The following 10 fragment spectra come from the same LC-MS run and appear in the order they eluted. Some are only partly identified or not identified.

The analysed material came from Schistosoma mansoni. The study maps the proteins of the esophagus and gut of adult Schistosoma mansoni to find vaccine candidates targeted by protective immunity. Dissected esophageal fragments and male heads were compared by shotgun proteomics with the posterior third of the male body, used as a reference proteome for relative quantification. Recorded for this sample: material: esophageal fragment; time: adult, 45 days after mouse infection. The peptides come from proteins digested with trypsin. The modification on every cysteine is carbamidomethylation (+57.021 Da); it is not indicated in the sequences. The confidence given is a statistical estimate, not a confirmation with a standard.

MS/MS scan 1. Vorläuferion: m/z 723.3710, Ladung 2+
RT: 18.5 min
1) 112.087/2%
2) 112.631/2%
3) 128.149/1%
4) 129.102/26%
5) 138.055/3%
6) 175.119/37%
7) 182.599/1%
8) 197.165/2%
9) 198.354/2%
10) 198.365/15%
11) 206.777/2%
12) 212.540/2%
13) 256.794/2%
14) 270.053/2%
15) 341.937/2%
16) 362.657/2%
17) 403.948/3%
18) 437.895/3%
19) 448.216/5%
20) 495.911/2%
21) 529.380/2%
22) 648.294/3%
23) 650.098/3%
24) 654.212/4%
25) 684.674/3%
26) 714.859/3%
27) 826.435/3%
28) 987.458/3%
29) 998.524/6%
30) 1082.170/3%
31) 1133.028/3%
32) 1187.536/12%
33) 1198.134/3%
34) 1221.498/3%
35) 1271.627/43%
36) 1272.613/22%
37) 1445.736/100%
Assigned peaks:
y1 +R: 175.119
y4 +ASD: 448.216
y6 +AE: 648.294
b9: 998.524
b12 +ASD: 1271.627
y9-NH3: 987.458
y11-NH3: 1187.536
precursor-NH3++: 714.859
precursor: 1445.736
Imm-R-NH3: 112.087
ID: KIAEAERAEASDR, very likely
Chemical formula: C58H100N20O23 | Calculated mass: 1444.7270 Da | Error: +0.3 ppm | Bonds covered: 3 of 12 | Residues whose order the peaks leave open: K1-R7, A8-E9, A10-D12

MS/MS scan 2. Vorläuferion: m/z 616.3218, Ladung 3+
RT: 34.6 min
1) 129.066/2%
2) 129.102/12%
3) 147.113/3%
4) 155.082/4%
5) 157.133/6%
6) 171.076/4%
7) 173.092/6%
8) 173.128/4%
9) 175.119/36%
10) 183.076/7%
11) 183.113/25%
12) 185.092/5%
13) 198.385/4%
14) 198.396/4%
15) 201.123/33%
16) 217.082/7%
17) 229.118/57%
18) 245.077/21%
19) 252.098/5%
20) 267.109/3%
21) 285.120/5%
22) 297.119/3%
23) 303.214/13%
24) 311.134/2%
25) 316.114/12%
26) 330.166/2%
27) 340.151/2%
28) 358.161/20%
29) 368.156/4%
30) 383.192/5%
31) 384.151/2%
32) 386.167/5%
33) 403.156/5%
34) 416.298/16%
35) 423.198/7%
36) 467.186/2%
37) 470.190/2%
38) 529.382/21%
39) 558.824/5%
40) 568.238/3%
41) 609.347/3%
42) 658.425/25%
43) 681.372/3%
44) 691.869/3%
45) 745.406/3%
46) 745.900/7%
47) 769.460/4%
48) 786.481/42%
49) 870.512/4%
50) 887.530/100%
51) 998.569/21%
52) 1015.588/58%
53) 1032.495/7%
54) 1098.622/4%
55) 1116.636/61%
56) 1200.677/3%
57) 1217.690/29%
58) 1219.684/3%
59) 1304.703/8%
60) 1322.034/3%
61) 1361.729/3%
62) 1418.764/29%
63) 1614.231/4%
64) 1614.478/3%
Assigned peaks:
y1 +R: 175.119
y2 +K: 303.214
y3 +L: 416.298
y4 +L: 529.382
y5 +E: 658.425
y6 +Q: 786.481
y7 +T: 887.530
y8 +Q: 1015.588
y9 +T: 1116.636
y9++: 558.824
y10 +T: 1217.690
y10++: 609.347
y12 +GS: 1361.729
y12++: 681.372
y13 +G: 1418.764
y14++ +A: 745.406
b2 +LD: 229.118
b3 +E: 358.161
y6-NH3: 769.460
y8-NH3: 998.569
y9-H2O: 1098.622
b3-H2O: 340.151
a2: 201.123
a3: 330.166
int(AG): 129.066
int(DE-CO): 217.082
int(DE): 245.077
int(DEA): 316.114
ID: LDEAGGSTTQTQELLKR, near certain
Chemical formula: C76H131N23O30 | Calculated mass: 1845.9432 Da | Error: +0.2 ppm | Bonds covered: 14 of 16 | Residues whose order the peaks leave open: L1-D2, G6-S7

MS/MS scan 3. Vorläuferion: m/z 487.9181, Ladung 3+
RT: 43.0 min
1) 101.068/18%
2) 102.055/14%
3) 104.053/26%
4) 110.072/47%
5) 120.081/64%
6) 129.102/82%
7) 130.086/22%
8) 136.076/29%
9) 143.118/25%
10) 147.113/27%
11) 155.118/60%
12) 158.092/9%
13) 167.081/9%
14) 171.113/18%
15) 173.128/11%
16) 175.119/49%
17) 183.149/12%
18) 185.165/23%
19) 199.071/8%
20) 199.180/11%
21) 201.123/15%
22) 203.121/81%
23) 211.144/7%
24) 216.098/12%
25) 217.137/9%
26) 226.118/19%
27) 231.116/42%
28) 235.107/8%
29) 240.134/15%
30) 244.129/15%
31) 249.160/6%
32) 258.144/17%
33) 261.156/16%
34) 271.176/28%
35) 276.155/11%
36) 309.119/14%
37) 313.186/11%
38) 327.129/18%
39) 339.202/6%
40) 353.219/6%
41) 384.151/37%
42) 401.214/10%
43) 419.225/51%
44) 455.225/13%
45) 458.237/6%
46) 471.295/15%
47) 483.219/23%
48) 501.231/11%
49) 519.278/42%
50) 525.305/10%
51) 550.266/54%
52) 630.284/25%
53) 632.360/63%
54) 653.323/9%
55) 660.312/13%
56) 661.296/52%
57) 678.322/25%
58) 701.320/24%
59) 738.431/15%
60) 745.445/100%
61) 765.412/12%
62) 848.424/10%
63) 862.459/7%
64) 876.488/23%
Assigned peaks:
y1 +K: 147.113
y2 +N: 261.156
y4 +GT: 419.225
y5 +M: 550.266
y6 +Q: 678.322
y8 +GL: 848.424
b5: 501.231
y1-H2O: 129.102
y1-NH3: 130.086
y2-NH3: 244.129
y4-H2O: 401.214
y6-H2O: 660.312
y6-NH3: 661.296
b2-H2O: 199.071
b3-H2O: 327.129
b4-H2O: 384.151
b5-H2O: 483.219
b7-H2O: 653.323
a1: 102.055
Imm-M: 104.053
ID: ESQGVIGLQMGTNK, near certain
Chemical formula: C60H104N18O22S | Calculated mass: 1460.7293 Da | Error: +2.1 ppm | Bonds covered: 7 of 13 | Residues whose order the peaks leave open: E1-V5, G7-L8, G11-T12

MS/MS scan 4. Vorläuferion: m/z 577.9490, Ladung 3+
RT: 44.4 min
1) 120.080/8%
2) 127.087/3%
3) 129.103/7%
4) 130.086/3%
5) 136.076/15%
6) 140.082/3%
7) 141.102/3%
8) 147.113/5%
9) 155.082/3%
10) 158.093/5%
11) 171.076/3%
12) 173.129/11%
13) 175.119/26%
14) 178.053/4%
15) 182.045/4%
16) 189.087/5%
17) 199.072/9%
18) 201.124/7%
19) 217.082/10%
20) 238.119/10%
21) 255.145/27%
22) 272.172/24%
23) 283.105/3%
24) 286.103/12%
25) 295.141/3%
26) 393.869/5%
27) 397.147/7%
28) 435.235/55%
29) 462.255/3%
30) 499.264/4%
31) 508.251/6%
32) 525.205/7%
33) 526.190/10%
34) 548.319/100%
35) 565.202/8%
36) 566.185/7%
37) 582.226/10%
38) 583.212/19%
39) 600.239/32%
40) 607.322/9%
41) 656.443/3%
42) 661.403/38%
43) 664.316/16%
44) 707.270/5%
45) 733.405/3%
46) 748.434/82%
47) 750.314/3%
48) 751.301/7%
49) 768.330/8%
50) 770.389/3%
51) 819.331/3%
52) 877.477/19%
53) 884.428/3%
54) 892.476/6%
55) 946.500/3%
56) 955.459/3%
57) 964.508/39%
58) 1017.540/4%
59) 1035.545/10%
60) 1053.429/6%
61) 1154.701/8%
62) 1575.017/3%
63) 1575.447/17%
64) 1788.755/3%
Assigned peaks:
y1 +R: 175.119
y2 +P: 272.172
y3 +Y: 435.235
y4 +L: 548.319
y5 +L: 661.403
y6 +S: 748.434
y7 +E: 877.477
y8 +S: 964.508
y9 +A: 1035.545
b6: 600.239
b8 +PA: 768.330
y2-NH3: 255.145
y8-H2O: 946.500
y9-H2O: 1017.540
b3-NH3: 283.105
b4-NH3: 397.147
b5-H2O: 525.205
b5-NH3: 526.190
b6-H2O: 582.226
b6-NH3: 583.212
b8-H2O: 750.314
b8-NH3: 751.301
b11-H2O: 1053.429
a2: 158.093
int(GP-CO): 127.087
int(GP): 155.082
int(SL-CO): 173.129
int(SE-CO): 189.087
int(SE-H2O): 199.072
int(SL): 201.124
int(SE): 217.082
Imm-Y: 136.076
ID: QGNNEGPASESLLYPR, near certain
Chemical formula: C73H114N22O27 | Calculated mass: 1730.8224 Da | Error: +1.6 ppm | Bonds covered: 10 of 15 | Source protein: Glucose transport protein (GTP1, Q26579) | Residues whose order the peaks leave open: Q1-G6

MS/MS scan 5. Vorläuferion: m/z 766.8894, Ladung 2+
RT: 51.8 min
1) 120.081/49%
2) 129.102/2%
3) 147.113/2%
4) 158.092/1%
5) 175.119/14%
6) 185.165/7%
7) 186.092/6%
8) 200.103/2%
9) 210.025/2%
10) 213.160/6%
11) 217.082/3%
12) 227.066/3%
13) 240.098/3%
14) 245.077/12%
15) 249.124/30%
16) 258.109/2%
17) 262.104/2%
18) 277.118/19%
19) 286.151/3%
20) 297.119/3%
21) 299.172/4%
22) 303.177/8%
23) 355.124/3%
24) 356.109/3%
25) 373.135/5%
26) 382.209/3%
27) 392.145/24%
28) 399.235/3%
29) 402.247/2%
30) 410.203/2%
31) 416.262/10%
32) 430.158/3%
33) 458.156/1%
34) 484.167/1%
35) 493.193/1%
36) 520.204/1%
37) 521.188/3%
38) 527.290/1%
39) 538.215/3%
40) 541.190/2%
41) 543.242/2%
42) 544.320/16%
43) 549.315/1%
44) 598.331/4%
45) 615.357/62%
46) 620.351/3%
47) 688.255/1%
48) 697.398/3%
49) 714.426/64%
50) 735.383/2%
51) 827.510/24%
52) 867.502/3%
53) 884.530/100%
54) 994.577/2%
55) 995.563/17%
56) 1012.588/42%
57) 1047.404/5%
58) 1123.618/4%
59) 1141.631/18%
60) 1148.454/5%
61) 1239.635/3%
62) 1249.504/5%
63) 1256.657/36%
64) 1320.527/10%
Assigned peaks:
y1 +R: 175.119
y2 +Q: 303.177
y3 +L: 416.262
y4 +Q: 544.320
y5 +A: 615.357
y6 +V: 714.426
y7 +L: 827.510
y8 +G: 884.530
y9 +Q: 1012.588
y10 +E: 1141.631
y11 +D: 1256.657
b2 +FE: 277.118
b3 +D: 392.145
b4 +E: 521.188
y1-NH3: 158.092
y2-NH3: 286.151
y3-NH3: 399.235
y4-NH3: 527.290
y5-NH3: 598.331
y6-NH3: 697.398
y8-NH3: 867.502
y9-NH3: 995.563
y10-H2O: 1123.618
y11-NH3: 1239.635
b6-H2O: 688.255
a2: 249.124
a4: 493.193
int(LV-CO): 185.165
int(AQ): 200.103
int(LV): 213.160
int(ED-CO): 217.082
int(ED-H2O): 227.066
int(EQ-H2O): 240.098
int(ED): 245.077
int(EQ): 258.109
int(QGL): 299.172
int(DEQ-H2O): 355.124
int(DEQ): 373.135
int(DEQG): 430.158
Imm-F: 120.081
ID: FEDEQGLVAQLQR, near certain
Chemical formula: C66H105N19O23 | Calculated mass: 1531.7631 Da | Error: +0.8 ppm | Bonds covered: 11 of 12 | Residues whose order the peaks leave open: F1-E2

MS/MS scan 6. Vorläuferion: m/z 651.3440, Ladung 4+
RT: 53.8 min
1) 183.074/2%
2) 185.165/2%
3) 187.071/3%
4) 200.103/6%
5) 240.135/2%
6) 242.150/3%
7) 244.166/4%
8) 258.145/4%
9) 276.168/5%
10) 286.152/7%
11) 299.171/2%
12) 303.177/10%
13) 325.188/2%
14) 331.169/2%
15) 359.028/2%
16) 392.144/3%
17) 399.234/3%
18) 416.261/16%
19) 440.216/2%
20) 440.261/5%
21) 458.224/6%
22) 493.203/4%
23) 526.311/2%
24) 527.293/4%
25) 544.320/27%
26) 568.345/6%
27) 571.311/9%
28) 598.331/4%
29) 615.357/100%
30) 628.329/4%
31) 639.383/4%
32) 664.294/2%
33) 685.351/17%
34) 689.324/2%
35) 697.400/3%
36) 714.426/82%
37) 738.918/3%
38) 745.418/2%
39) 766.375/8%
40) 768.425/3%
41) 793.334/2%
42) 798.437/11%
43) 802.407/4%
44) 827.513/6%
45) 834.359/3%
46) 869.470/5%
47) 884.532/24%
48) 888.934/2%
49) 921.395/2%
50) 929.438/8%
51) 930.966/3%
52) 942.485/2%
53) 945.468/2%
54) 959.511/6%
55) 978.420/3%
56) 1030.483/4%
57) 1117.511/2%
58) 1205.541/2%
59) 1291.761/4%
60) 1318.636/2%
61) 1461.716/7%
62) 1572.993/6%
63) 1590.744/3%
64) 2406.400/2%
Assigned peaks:
y2 +QR: 303.177
y3 +L: 416.261
y4 +Q: 544.320
y5 +A: 615.357
y6 +V: 714.426
y7 +L: 827.513
y8 +G: 884.532
y17++: 959.511
b2 +KE: 258.145
b4 +AE: 458.224
b5 +I: 571.311
b6 +G: 628.329
b7 +G: 685.351
b8 +L: 798.437
b10 +SG: 942.485
b14: 1461.716
y2-NH3: 286.152
y3-NH3: 399.234
y4-H2O: 526.311
y4-NH3: 527.293
y5-NH3: 598.331
y6-NH3: 697.400
b2-H2O: 240.135
b4-H2O: 440.216
int(AQ): 200.103
int(QL): 242.150
int(KF): 276.168
int(QGL): 299.171
int(FED): 392.144
ID: KEAEIGGLSGKFEDEQGLVAQLQR, near certain
Chemical formula: C112H184N32O39 | Calculated mass: 2601.3398 Da | Error: +2.7 ppm | Bonds covered: 15 of 23 | Residues whose order the peaks leave open: K1-E2, A3-E4, S9-G10, K11-D14, E15-Q16, Q23-R24
Further peaks fit a co-eluting peptide: VAPEEHPVLLTEAPLNPK [z=3] - y2 244.166, y5 568.345, y6 639.383, y7 768.425, y8 869.470, y12 1291.761

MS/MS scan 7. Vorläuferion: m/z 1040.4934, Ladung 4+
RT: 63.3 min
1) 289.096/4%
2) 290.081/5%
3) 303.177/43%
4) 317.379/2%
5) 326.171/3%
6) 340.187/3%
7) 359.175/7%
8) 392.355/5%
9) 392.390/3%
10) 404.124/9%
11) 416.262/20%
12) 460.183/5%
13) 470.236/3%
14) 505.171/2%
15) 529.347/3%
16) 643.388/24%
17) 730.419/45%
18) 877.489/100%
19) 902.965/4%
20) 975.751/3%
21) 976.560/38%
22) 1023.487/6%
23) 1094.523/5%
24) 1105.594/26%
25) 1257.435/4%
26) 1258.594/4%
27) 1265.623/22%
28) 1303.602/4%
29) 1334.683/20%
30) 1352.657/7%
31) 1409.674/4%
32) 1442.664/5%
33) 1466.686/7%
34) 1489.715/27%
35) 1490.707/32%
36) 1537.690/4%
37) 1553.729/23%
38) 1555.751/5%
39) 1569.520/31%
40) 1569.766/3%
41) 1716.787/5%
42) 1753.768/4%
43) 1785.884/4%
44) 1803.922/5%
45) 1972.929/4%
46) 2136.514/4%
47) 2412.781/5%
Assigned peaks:
y3 +GAR: 303.177
y4 +I: 416.262
y5 +L: 529.347
y6 +N: 643.388
y7 +S: 730.419
y8 +F: 877.489
y9 +V: 976.560
y10 +E: 1105.594
y11 +C: 1265.623
y12 +S: 1352.657
y13 +G: 1409.674
y14 +G: 1466.686
y15 +S: 1553.729
y16 +Y: 1716.787
b3 +VVC: 359.175
b24++: 1303.602
int(CQ): 289.096
int(CE): 290.081
int(PLE): 340.187
int(CQD): 404.124
int(CQDT): 505.171
ID: VVCQDTGQPSIGHHMGPLETGQIYSGGSCEVFSNLIGAR, very likely
Chemical formula: C176H276N52O59S3 | Calculated mass: 4157.9357 Da | Error: +2.1 ppm | Bonds covered: 15 of 38 | Source protein: Putative cytosolic purine 5-nucleotidase (A0A3Q0KP95) | Residues whose order the peaks leave open: V1-C3, Q4-I23, G37-R39

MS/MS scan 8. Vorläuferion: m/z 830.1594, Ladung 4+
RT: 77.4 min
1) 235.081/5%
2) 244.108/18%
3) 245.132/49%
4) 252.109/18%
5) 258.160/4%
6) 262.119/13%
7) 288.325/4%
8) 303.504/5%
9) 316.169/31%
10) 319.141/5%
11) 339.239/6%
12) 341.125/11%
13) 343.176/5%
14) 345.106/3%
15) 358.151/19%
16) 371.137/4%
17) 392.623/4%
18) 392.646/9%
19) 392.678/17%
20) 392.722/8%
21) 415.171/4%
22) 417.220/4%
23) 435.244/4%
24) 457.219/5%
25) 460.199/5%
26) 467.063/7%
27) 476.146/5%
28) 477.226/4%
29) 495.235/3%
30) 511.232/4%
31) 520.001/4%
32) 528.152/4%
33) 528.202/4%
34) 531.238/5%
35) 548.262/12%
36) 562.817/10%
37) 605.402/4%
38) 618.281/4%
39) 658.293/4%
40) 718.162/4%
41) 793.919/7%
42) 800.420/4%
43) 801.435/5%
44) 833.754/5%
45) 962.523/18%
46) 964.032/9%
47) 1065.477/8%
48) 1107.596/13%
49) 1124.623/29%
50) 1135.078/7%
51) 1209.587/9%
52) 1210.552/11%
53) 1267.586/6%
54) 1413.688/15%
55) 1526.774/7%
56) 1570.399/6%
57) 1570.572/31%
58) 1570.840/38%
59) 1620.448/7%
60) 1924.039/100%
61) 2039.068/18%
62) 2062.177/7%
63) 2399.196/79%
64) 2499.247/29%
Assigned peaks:
y9: 1124.623
y9++: 562.817
y16: 1924.039
y16++: 962.523
y17 +D: 2039.068
y20 +MND: 2399.196
b2 +IM: 245.132
b3 +A: 316.169
y9-NH3: 1107.596
int(GW): 244.108
int(FN): 262.119
int(FNG): 319.141
int(PLK): 339.239
int(GWV): 343.176
int(NDD): 345.106
int(NGW): 358.151
int(NGWV): 457.219
int(MNDD): 476.146
int(WVMN): 531.238
ID: IMAFNGWVMNDDPLKNFAEPSSFVYLRR, toss-up

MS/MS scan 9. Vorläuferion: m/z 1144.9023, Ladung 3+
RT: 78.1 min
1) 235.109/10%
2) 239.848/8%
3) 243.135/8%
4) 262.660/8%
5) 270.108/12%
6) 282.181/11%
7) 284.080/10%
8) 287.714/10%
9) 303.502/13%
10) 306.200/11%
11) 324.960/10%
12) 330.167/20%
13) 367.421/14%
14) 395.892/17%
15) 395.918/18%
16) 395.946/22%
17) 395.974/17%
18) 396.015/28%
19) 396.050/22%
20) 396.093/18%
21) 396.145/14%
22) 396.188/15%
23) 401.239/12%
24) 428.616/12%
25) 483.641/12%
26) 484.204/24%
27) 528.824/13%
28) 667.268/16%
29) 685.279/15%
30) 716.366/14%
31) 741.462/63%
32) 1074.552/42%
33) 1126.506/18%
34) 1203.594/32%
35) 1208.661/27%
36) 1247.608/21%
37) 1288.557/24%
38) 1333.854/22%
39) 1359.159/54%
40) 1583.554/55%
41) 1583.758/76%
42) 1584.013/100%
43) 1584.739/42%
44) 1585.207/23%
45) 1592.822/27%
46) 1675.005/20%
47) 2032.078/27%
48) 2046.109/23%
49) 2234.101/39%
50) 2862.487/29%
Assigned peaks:
y6: 741.462
y9 +SMD: 1074.552
y10 +E: 1203.594
y13 +YLI: 1592.822
y20: 2234.101
y25++: 1359.159
b3-H2O: 282.181
ID: VSLEWTPPSSDGGSPITEYLIESMDERPIVK, toss-up

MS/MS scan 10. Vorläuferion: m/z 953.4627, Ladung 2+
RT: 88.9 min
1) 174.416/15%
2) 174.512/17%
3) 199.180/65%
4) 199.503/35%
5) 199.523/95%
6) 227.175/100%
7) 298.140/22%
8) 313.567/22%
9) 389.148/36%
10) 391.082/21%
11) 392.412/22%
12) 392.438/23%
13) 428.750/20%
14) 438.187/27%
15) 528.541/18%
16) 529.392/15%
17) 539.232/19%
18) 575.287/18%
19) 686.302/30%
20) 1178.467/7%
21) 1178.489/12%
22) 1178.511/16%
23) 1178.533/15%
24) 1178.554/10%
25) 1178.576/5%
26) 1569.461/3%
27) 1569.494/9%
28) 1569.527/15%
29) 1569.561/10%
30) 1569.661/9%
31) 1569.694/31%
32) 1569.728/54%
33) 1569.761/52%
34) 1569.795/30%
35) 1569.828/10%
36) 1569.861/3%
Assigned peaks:
y3 +CMK: 438.187
y4 +T: 539.232
y5 +F: 686.302
y9: 1178.533
b2 +LL: 227.175
a2: 199.180
int(IDC): 389.148
ID: LLIDCLSEYLFTCMK, very likely
Chemical formula: C85H136N18O25S3 | Calculated mass: 1904.9086 Da | Error: +1.2 ppm | Bonds covered: 5 of 14 | Residues whose order the peaks leave open: I3-L6, S7-L10, C13-K15